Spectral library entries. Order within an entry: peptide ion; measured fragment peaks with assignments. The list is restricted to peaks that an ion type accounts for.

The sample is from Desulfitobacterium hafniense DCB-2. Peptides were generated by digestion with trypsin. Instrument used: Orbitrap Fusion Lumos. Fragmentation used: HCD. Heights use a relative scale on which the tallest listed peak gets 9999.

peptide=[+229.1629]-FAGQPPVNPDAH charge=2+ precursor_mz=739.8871
110.072: 2976 (H immonium)
156.078: 5869 (y(1))
185.093: 224 (internal-PD-28)
209.104: 619 (y(2)-18)
212.104: 293 (internal-NP)
213.088: 1015 (internal-PD)
227.115: 2461 (y(2))
230.171: 1817 (cleaved tag)
284.126: 580 (internal-PDA)
294.183: 547 (internal-PPV)
311.173: 616 (internal-PVN)
327.132: 254 (internal-NPD)
342.143: 334 (y(3))
349.246: 658 (a(1))
377.241: 1477 (b(1))
398.169: 173 (internal-NPDA)
408.226: 1987 (internal-PPVN)
420.283: 421 (a(2))
421.185: 759 (y(4)-18)
439.196: 1665 (y(4))
448.278: 1321 (b(2))
505.300: 2458 (b(3))
523.253: 169 (internal-PVNPD)
553.238: 338 (y(5))
605.364: 3086 (a(4))
616.331: 161 (b(4)-17)
620.306: 1070 (internal-PPVNPD)
633.359: 9999 (b(4))
730.412: 791 (b(5))
749.360: 165 (y(7))
846.413: 530 (y(8))
898.538: 649 (a(7))
926.533: 777 (b(7))
1012.581: 204 (a(8))
1023.549: 173 (b(8)-17)
1040.576: 788 (b(8))
1252.654: 376 (b(10))
Confidence: 99%

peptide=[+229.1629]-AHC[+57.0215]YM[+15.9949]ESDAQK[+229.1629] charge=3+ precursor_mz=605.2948
102.055: 850 (E immonium)
110.072: 9999 (H immonium)
133.044: 809 (C(cam) immonium)
136.076: 1496 (Y immonium)
230.171: 6484 (cleaved tag)
299.654: 945 (b(3)^2)
301.209: 2785 (b(1))
376.278: 6025 (y(1))
438.269: 2309 (b(2))
487.310: 1178 (y(2)-17)
504.337: 3391 (y(2))
570.307: 806 (a(3))
575.375: 4848 (y(3))
598.300: 945 (b(3))
777.432: 550 (y(5))
Confidence: 99%

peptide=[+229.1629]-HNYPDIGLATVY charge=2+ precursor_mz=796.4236
136.076: 945 (Y immonium)
143.118: 724 (internal-IG-28)
155.082: 365 (internal-AT-18)
171.113: 587 (internal-IG)
173.092: 487 (internal-AT)
173.129: 2082 (internal-TV-28)
182.082: 565 (y(1))
201.124: 679 (internal-TV)
213.087: 1808 (internal-PD)
230.171: 1188 (cleaved tag)
281.150: 523 (y(2))
326.172: 522 (internal-PDI)
339.236: 558 (a(1))
367.231: 2055 (b(1))
383.194: 1712 (internal-PDIG)
453.279: 375 (a(2))
481.274: 4333 (b(2))
485.255: 897 (b(6)^2)
496.279: 248 (internal-PDIGL)
504.760: 642 (b(7)-18^2)
505.253: 254 (b(7)-17^2)
513.766: 8051 (b(7)^2)
570.308: 364 (b(8)^2)
605.826: 259 (b(9)^2)
616.343: 2895 (a(3))
644.338: 9999 (b(3))
839.392: 504 (b(5)-17)
856.418: 7787 (b(5))
941.508: 532 (a(6))
969.502: 1618 (b(6))
998.530: 295 (a(7))
1008.513: 269 (b(7)-18)
1009.498: 262 (b(7)-17)
1026.524: 7348 (b(7))
1111.614: 879 (a(8))
1139.609: 1257 (b(8))
1182.650: 224 (a(9))
1210.644: 449 (b(9))
1293.684: 591 (b(10)-18)
Confidence: 99%